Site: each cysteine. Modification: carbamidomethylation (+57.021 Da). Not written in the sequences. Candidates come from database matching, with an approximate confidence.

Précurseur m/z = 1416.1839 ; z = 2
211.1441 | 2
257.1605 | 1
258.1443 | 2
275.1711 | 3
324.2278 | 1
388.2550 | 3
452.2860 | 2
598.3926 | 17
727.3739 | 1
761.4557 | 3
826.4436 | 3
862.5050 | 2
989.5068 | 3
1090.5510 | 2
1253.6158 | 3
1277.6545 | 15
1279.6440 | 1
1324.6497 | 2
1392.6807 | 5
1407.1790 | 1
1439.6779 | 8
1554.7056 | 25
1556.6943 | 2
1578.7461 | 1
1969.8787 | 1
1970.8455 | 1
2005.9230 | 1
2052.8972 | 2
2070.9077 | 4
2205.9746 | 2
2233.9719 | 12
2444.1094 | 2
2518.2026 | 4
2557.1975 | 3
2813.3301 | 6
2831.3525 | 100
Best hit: VVDREQVYTYADDPCSATYPLIQK
Chance of being right: 0.99
Calculated mass: 2830.3484 Da
Mass error: +1.7 ppm
Explained intensity: 95%
Measured neutral mass: 2830.353 Da
Interpreted peaks:
mz,ion
275.1711,y2+
388.2550,y3+
598.3926,y5+
761.4557,y6+
862.5050,y7+
1277.6545,y11+
1392.6807,y12+
1578.7461,y14+
2005.9230,y17+
2518.2026,y21+
727.3739,b6+
826.4436,b7+
989.5068,b8+
1090.5510,b9+
1253.6158,b10+
1324.6497,b11+
1439.6779,b12+
1554.7056,b13+
2070.9077,b18+
2233.9719,b19+
2444.1094,b21+
2557.1975,b22+
257.1605,y2-H2O+
258.1443,y2-NH3+
2052.8972,b18-H2O+
2205.9746,a19+
1407.1790,precursor-H2O++
2831.3525,precursor+
211.1441,PL internal
324.2278,PLI internal
452.2860,PLIQ internal

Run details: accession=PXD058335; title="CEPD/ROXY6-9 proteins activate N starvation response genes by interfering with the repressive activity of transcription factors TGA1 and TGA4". Taxonomy: Arabidopsis thaliana. Recorded for this sample: strain: Col-0; material: root; treatment: biotin 150 µM, 1 h; extract: streptavidin pull-down of biotinylated proteins. Peptides were generated by digestion with trypsin. Mass spectrometer used: Q Exactive HF. Fragment m/z values are singly charged equivalents where a charge could be assigned, and as recorded otherwise.